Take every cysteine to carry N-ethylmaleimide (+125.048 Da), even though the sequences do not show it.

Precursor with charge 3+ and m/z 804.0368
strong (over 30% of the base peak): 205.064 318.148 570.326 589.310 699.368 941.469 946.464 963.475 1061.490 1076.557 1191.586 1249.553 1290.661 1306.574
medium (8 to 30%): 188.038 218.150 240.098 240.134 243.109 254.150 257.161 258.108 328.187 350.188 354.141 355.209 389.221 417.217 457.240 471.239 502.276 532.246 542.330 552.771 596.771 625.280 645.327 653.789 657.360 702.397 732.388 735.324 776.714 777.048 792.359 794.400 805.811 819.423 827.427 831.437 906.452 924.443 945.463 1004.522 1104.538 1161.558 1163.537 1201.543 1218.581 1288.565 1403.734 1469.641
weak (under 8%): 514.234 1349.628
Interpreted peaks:
218.150 → y2
355.209 → y3
502.276 → y4
589.310 → y5
702.397 → y6
831.437 → y7
946.464 → y8
1061.490 → y9
596.771 → y10++
1249.553 → y11
625.280 → y11++
1306.574 → y12
653.789 → y12++
1469.641 → y13
735.324 → y13++
257.161 → b2
457.240 → b4
570.326 → b5
699.368 → b6
350.188 → b6++
827.427 → b7
941.469 → b8
471.239 → b8++
1104.538 → b9
552.771 → b9++
1161.558 → b10
1218.581 → b11
1349.628 → b12
1288.565 → y12-H2O
240.134 → b2-NH3
924.443 → b8-NH3
1201.543 → b11-NH3
542.330 → a5
240.098 → internal-QE-H2O
243.109 → internal-QN
258.108 → internal-QE
ID: KQEAIEQNYGGMDDEISFHAK
Estimated probability: 99%
Modified residues: none
Monoisotopic mass: 2409.0907 Da
Error: -0.9 ppm
Matched intensity: 57%
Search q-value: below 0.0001
Protein: Ubiquitin carboxyl-terminal hydrolase 7 (Usp7, Q9VYQ8)
Residues: 516-536
Residues the ladder does not order: K1-Q2, E3-A4, A20-K21
Another precursor seems to contribute: GM[Oxidation]LVDLGSSTNEIQK/2 at m/z 804.40, with b2 205.064, b3 318.148, b4 417.217, b5 532.246, b6 645.327, y6 732.388, y7 819.423, y8 906.452, y9 963.475, y10 1076.557, y11 1191.586, y12 1290.661, y13 1403.734

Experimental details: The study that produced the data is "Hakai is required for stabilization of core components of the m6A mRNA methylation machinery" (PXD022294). Origin (species): Drosophila melanogaster. Proteins were cut into peptides with trypsin. Setup: Q Exactive Plus, HCD.